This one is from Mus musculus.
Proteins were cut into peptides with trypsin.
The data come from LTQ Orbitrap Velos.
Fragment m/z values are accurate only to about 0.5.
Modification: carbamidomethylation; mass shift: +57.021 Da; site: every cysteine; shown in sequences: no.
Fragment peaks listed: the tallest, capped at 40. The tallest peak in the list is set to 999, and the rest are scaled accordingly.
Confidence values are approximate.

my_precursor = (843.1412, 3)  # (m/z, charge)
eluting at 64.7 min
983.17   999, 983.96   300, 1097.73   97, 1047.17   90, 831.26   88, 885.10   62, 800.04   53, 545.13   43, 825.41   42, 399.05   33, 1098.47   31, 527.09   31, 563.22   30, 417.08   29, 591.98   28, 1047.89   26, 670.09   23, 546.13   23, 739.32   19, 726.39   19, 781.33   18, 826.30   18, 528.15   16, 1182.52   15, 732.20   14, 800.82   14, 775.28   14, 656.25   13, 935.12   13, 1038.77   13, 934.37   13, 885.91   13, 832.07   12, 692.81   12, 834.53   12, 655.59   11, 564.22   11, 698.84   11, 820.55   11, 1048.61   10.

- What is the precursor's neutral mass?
  With 1.00728 as the proton mass, (m/z − 1.00728) × 3 = 2526.402 Da.

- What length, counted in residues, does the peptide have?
  24 amino acid residues.

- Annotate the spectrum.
  591.98,y11 2+
670.09,y13 2+ +GV
885.10,y17 2+
983.17,y19 2+ +PV
1047.17,y20 2+ +Q
1097.73,y21 2+ +T
563.22,b5
831.26,b16 2+
527.09,y5-H2O
417.08,b4-H2O
564.22,b5 M+1

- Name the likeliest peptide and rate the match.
  EGFTQPVAVFLGVPFAKPPLGSLR
Estimated probability: 99%

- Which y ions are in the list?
  y11, y13, y17, y19, y20 and y21.

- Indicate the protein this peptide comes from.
  Carboxylesterase 1D (Ces1d, Q8VCT4), residues 41 to 64 (other genes whose proteins hold it: 2).